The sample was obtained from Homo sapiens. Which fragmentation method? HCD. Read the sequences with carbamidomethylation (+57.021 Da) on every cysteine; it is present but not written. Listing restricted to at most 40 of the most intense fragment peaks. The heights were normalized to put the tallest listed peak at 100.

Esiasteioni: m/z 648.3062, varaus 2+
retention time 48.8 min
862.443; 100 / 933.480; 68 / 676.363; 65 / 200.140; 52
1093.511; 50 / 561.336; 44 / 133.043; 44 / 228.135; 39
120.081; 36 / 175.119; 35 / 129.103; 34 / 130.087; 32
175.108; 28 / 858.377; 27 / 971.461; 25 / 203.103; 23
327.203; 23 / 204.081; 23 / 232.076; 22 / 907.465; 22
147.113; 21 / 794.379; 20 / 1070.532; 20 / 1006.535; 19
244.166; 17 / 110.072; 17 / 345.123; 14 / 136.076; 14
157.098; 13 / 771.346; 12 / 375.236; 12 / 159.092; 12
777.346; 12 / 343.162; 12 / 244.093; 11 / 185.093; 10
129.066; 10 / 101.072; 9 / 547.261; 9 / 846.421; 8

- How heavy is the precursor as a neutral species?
  In daltons, 1294.598, from (m/z − 1.00728) × 2.

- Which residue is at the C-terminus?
  That is arginine (R).

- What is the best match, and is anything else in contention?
  TTCAWDSVTVR (99%)

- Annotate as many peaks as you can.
  862.443 is y7; 933.480 is y8; 676.363 is y6; 1093.511 is y9; 561.336 is y5; 133.043 is imm(C(cam)); 175.119 is y1; 175.108 is a2; 203.103 is b2; 204.081 is CA-28 internal; 232.076 is CA internal; 345.123 is b3-18; 375.236 is y3; 159.092 is imm(W); 185.093 is b2-18; 547.261 is y9^2+